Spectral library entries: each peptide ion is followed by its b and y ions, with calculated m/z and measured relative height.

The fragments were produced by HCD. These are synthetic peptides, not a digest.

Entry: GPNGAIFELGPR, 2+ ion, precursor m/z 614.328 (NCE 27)
MZ: 155.081, h: 16, id: b2
MZ: 175.119, h: 1, id: y1
MZ: 269.124, h: 11, id: b3
MZ: 272.172, h: 7, id: y2
MZ: 326.146, h: 10, id: b4
MZ: 329.193, h: 25, id: y3
MZ: 359.698, h: 1, id: y6^2
MZ: 397.183, h: 14, id: b5
MZ: 442.277, h: 19, id: y4
MZ: 510.267, h: 16, id: b6
MZ: 537.291, h: 1, id: y10^2
MZ: 571.320, h: 23, id: y5
MZ: 585.817, h: 16, id: y11^2
MZ: 657.336, h: 2, id: b7
MZ: 718.388, h: 100, id: y6
MZ: 786.378, h: 3, id: b8
MZ: 831.472, h: 87, id: y7
MZ: 899.462, h: 2, id: b9
MZ: 902.509, h: 25, id: y8
MZ: 956.484, h: 1, id: b10
MZ: 959.531, h: 49, id: y9
MZ: 1073.574, h: 33, id: y10

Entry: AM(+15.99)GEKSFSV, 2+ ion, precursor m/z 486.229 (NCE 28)
MZ: 118.086, h: 29, id: y1
MZ: 205.118, h: 45, id: y2
MZ: 219.080, h: 31, id: b2
MZ: 276.101, h: 5, id: b3
MZ: 310.639, h: 1, id: b6^2
MZ: 352.187, h: 3, id: y3
MZ: 405.144, h: 5, id: b4
MZ: 427.689, h: 7, id: b8^2
MZ: 439.219, h: 1, id: y4
MZ: 450.710, h: 15, id: y8^2
MZ: 533.239, h: 3, id: b5
MZ: 567.314, h: 11, id: y5
MZ: 620.271, h: 6, id: b6
MZ: 696.356, h: 5, id: y6
MZ: 753.378, h: 100, id: y7
MZ: 767.339, h: 21, id: b7
MZ: 854.371, h: 20, id: b8
MZ: 900.413, h: 3, id: y8

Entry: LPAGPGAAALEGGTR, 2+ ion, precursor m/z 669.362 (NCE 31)
MZ: 175.119, h: 6, id: y1
MZ: 211.144, h: 19, id: b2
MZ: 282.181, h: 11, id: b3
MZ: 333.188, h: 2, id: y3
MZ: 339.203, h: 12, id: b4
MZ: 390.210, h: 9, id: y4
MZ: 500.265, h: 19, id: y11^2
MZ: 519.252, h: 5, id: y5
MZ: 528.775, h: 16, id: y12^2
MZ: 564.294, h: 5, id: y13^2
MZ: 564.314, h: 5, id: b7
MZ: 612.820, h: 100, id: y14^2
MZ: 632.336, h: 7, id: y6
MZ: 635.351, h: 4, id: b8
MZ: 703.373, h: 15, id: y7
MZ: 706.388, h: 4, id: b9
MZ: 774.410, h: 25, id: y8
MZ: 845.448, h: 7, id: y9
MZ: 902.469, h: 11, id: y10
MZ: 999.522, h: 27, id: y11
MZ: 1056.543, h: 29, id: y12
MZ: 1127.580, h: 27, id: y13
MZ: 1224.633, h: 5, id: y14

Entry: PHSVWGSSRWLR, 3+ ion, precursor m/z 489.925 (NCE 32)
MZ: 175.119, h: 29, id: y1
MZ: 235.119, h: 33, id: b2
MZ: 288.203, h: 3, id: y2
MZ: 304.153, h: 2, id: b5^2
MZ: 402.727, h: 3, id: y6^2
MZ: 431.238, h: 2, id: y7^2
MZ: 474.282, h: 4, id: y3
MZ: 524.278, h: 11, id: y8^2
MZ: 573.812, h: 16, id: y9^2
MZ: 617.328, h: 100, id: y10^2
MZ: 685.857, h: 26, id: y11^2
MZ: 804.448, h: 2, id: y6

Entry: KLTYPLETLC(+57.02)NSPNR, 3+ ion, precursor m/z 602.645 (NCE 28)
MZ: 175.119, h: 5, id: y1
MZ: 193.611, h: 2, id: y3^2
MZ: 237.127, h: 2, id: y4^2
MZ: 242.186, h: 1, id: b2
MZ: 289.162, h: 1, id: y2
MZ: 294.148, h: 1, id: y5^2
MZ: 302.179, h: 7, id: b5^2
MZ: 343.234, h: 4, id: b3
MZ: 374.164, h: 15, id: y6^2
MZ: 386.215, h: 31, id: y3
MZ: 423.242, h: 2, id: b7^2
MZ: 430.706, h: 5, id: y7^2
MZ: 473.247, h: 25, id: y4
MZ: 473.766, h: 9, id: b8^2
MZ: 481.230, h: 8, id: y8^2
MZ: 506.297, h: 23, id: b4
MZ: 587.290, h: 56, id: y5
MZ: 602.293, h: 38, id: y10^2
MZ: 650.819, h: 7, id: y11^2
MZ: 710.861, h: 2, id: b12^2
MZ: 716.434, h: 18, id: b6
MZ: 747.320, h: 100, id: y6
MZ: 845.477, h: 29, id: b7
MZ: 860.404, h: 16, id: y7
MZ: 946.524, h: 34, id: b8
MZ: 961.452, h: 20, id: y8
MZ: 1059.609, h: 15, id: b9
MZ: 1090.495, h: 7, id: y9
MZ: 1219.639, h: 1, id: b10

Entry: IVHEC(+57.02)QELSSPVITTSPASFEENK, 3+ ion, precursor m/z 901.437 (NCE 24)
MZ: 147.113, h: 1, id: y1
MZ: 261.156, h: 4, id: y2
MZ: 350.219, h: 2, id: b3
MZ: 390.198, h: 3, id: y3
MZ: 448.700, h: 2, id: b7^2
MZ: 461.219, h: 14, id: y8^2
MZ: 479.261, h: 2, id: b4
MZ: 504.735, h: 4, id: y9^2
MZ: 505.242, h: 7, id: b8^2
MZ: 519.241, h: 4, id: y4
MZ: 548.758, h: 3, id: b9^2
MZ: 555.259, h: 1, id: y10^2
MZ: 592.274, h: 4, id: b10^2
MZ: 605.783, h: 3, id: y11^2
MZ: 639.292, h: 1, id: b5
MZ: 640.801, h: 10, id: b11^2
MZ: 662.325, h: 4, id: y12^2
MZ: 666.309, h: 5, id: y5
MZ: 690.335, h: 25, id: b12^2
MZ: 746.877, h: 17, id: b13^2
MZ: 753.341, h: 8, id: y6
MZ: 760.386, h: 20, id: y14^2
MZ: 767.350, h: 3, id: b6
MZ: 797.401, h: 15, id: b14^2
MZ: 803.902, h: 4, id: y15^2
MZ: 824.378, h: 3, id: y7
MZ: 847.925, h: 2, id: b15^2
MZ: 891.441, h: 3, id: b16^2
MZ: 921.431, h: 100, id: y8
MZ: 1008.463, h: 47, id: y9
MZ: 1009.477, h: 37, id: b8
MZ: 1096.509, h: 11, id: b9
MZ: 1109.511, h: 36, id: y10
MZ: 1183.541, h: 20, id: b10
MZ: 1210.559, h: 49, id: y11
MZ: 1280.594, h: 1, id: b11
MZ: 1323.643, h: 19, id: y12
MZ: 1379.662, h: 19, id: b12
MZ: 1422.711, h: 3, id: y13
MZ: 1492.746, h: 8, id: b13
MZ: 1519.764, h: 5, id: y14
MZ: 1593.794, h: 1, id: b14
MZ: 1606.796, h: 1, id: y15
MZ: 1694.842, h: 1, id: b15
MZ: 1781.874, h: 1, id: b16

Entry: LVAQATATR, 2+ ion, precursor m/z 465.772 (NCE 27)
MZ: 175.119, h: 1, id: y1
MZ: 213.160, h: 28, id: b2
MZ: 276.167, h: 1, id: y2
MZ: 284.197, h: 4, id: b3
MZ: 324.177, h: 2, id: y6^2
MZ: 347.204, h: 3, id: y3
MZ: 359.696, h: 5, id: y7^2
MZ: 409.230, h: 2, id: y8^2
MZ: 412.255, h: 2, id: b4
MZ: 448.251, h: 12, id: y4
MZ: 483.293, h: 1, id: b5
MZ: 519.289, h: 31, id: y5
MZ: 647.347, h: 19, id: y6
MZ: 718.384, h: 100, id: y7
MZ: 817.453, h: 7, id: y8

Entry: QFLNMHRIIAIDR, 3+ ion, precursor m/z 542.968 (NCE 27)
MZ: 175.119, h: 27, id: y1
MZ: 276.134, h: 12, id: b2
MZ: 389.218, h: 4, id: b3
MZ: 428.772, h: 23, id: y7^2
MZ: 474.267, h: 20, id: y4
MZ: 497.301, h: 31, id: y8^2
MZ: 520.777, h: 9, id: b8^2
MZ: 562.821, h: 28, id: y9^2
MZ: 587.351, h: 17, id: y5
MZ: 619.843, h: 65, id: y10^2
MZ: 676.385, h: 100, id: y11^2
MZ: 726.893, h: 6, id: b12^2
MZ: 749.919, h: 25, id: y12^2

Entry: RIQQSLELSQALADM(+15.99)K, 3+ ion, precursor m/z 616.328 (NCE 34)
MZ: 147.113, h: 6, id: y1
MZ: 263.658, h: 3, id: b4^2
MZ: 270.192, h: 3, id: b2
MZ: 294.148, h: 29, id: y2
MZ: 297.152, h: 1, id: y5^2
MZ: 307.174, h: 8, id: b5^2
MZ: 363.716, h: 4, id: b6^2
MZ: 398.251, h: 11, id: b3
MZ: 409.175, h: 15, id: y3
MZ: 428.238, h: 9, id: b7^2
MZ: 440.216, h: 2, id: y8^2
MZ: 480.212, h: 25, id: y4
MZ: 484.780, h: 3, id: b8^2
MZ: 526.310, h: 13, id: b4
MZ: 528.296, h: 5, id: b9^2
MZ: 592.325, h: 1, id: b10^2
MZ: 593.296, h: 23, id: y5
MZ: 613.342, h: 32, id: b5
MZ: 627.844, h: 7, id: b11^2
MZ: 664.333, h: 26, id: y6
MZ: 726.426, h: 31, id: b6
MZ: 792.392, h: 6, id: y7
MZ: 855.468, h: 100, id: b7
MZ: 879.424, h: 16, id: y8
MZ: 968.552, h: 16, id: b8
MZ: 992.508, h: 3, id: y9
MZ: 1055.584, h: 7, id: b9
MZ: 1121.551, h: 2, id: y10
MZ: 1183.643, h: 2, id: b10
MZ: 1254.680, h: 2, id: b11

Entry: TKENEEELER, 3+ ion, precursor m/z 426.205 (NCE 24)
MZ: 175.119, h: 22, id: y1
MZ: 209.126, h: 7, id: y3^2
MZ: 230.150, h: 12, id: b2
MZ: 237.121, h: 1, id: b4^2
MZ: 301.643, h: 10, id: b5^2
MZ: 304.162, h: 40, id: y2
MZ: 359.193, h: 4, id: b3
MZ: 366.164, h: 10, id: b6^2
MZ: 402.690, h: 1, id: y6^2
MZ: 417.246, h: 78, id: y3
MZ: 430.685, h: 3, id: b7^2
MZ: 473.235, h: 9, id: b4
MZ: 546.288, h: 100, id: y4
MZ: 588.281, h: 11, id: y9^2
MZ: 602.278, h: 25, id: b5
MZ: 675.331, h: 25, id: y5
MZ: 731.321, h: 13, id: b6
MZ: 860.363, h: 9, id: b7

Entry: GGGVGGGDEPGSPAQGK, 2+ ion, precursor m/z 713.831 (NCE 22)
MZ: 147.113, h: 5, id: y1
MZ: 204.134, h: 20, id: y2
MZ: 271.140, h: 21, id: b4
MZ: 328.162, h: 14, id: b5
MZ: 332.193, h: 6, id: y3
MZ: 385.183, h: 6, id: b6
MZ: 442.204, h: 4, id: b7
MZ: 500.283, h: 59, id: y5
MZ: 550.254, h: 5, id: y12^2
MZ: 557.231, h: 15, id: b8
MZ: 578.765, h: 32, id: y13^2
MZ: 587.315, h: 6, id: y6
MZ: 628.299, h: 14, id: y14^2
MZ: 644.336, h: 6, id: y7
MZ: 656.810, h: 12, id: y15^2
MZ: 686.274, h: 51, id: b9
MZ: 741.389, h: 100, id: y8
MZ: 870.432, h: 18, id: y9
MZ: 927.380, h: 22, id: b12
MZ: 985.458, h: 11, id: y10
MZ: 1042.480, h: 13, id: y11
MZ: 1095.470, h: 6, id: b14
MZ: 1099.501, h: 20, id: y12
MZ: 1156.523, h: 46, id: y13
MZ: 1223.529, h: 12, id: b15

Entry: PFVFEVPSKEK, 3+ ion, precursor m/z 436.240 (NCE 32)
MZ: 147.113, h: 30, id: y1
MZ: 245.128, h: 32, id: b2
MZ: 276.155, h: 4, id: y2
MZ: 294.671, h: 51, id: y5^2
MZ: 344.197, h: 41, id: b3
MZ: 404.250, h: 8, id: y3
MZ: 482.261, h: 5, id: y8^2
MZ: 491.265, h: 34, id: b4
MZ: 491.282, h: 34, id: y4
MZ: 531.795, h: 3, id: y9^2
MZ: 588.335, h: 100, id: y5
MZ: 605.329, h: 4, id: y10^2
MZ: 620.308, h: 34, id: b5
MZ: 687.404, h: 7, id: y6
MZ: 719.376, h: 3, id: b6
MZ: 816.429, h: 4, id: b7
MZ: 816.446, h: 4, id: y7
MZ: 963.515, h: 9, id: y8

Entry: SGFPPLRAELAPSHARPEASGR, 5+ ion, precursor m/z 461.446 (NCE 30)
MZ: 145.061, h: 4, id: b2
MZ: 175.119, h: 2, id: y1
MZ: 292.129, h: 3, id: b3
MZ: 327.506, h: 4, id: y9^3
MZ: 356.516, h: 1, id: y10^3
MZ: 386.707, h: 1, id: y7^2
MZ: 388.867, h: 12, id: y11^3
MZ: 390.210, h: 2, id: y4
MZ: 412.546, h: 2, id: y12^3
MZ: 422.225, h: 6, id: y8^2
MZ: 450.241, h: 1, id: y13^3
MZ: 490.755, h: 7, id: y9^2
MZ: 534.271, h: 9, id: y10^2
MZ: 568.968, h: 1, id: y16^3
MZ: 582.797, h: 32, id: y11^2
MZ: 606.662, h: 5, id: y17^3
MZ: 616.305, h: 3, id: y6
MZ: 618.316, h: 5, id: y12^2
MZ: 639.013, h: 100, id: y18^3
MZ: 671.364, h: 12, id: y19^3
MZ: 674.858, h: 2, id: y13^2
MZ: 774.898, h: 1, id: y15^2

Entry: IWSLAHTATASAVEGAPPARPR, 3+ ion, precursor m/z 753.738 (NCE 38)
MZ: 175.119, h: 100, id: y1
MZ: 272.172, h: 43, id: y2
MZ: 300.171, h: 38, id: b2
MZ: 347.211, h: 37, id: y6^2
MZ: 387.203, h: 26, id: b3
MZ: 411.241, h: 22, id: y8^2
MZ: 639.849, h: 20, id: y13^2
MZ: 693.415, h: 42, id: y6
MZ: 725.892, h: 22, id: y15^2
MZ: 776.416, h: 30, id: y16^2
MZ: 809.430, h: 22, id: b7
MZ: 821.474, h: 29, id: y8
MZ: 844.945, h: 52, id: y17^2
MZ: 880.464, h: 43, id: y18^2
MZ: 880.468, h: 43, id: b8
MZ: 980.522, h: 53, id: y20^2
MZ: 1073.561, h: 16, id: y21^2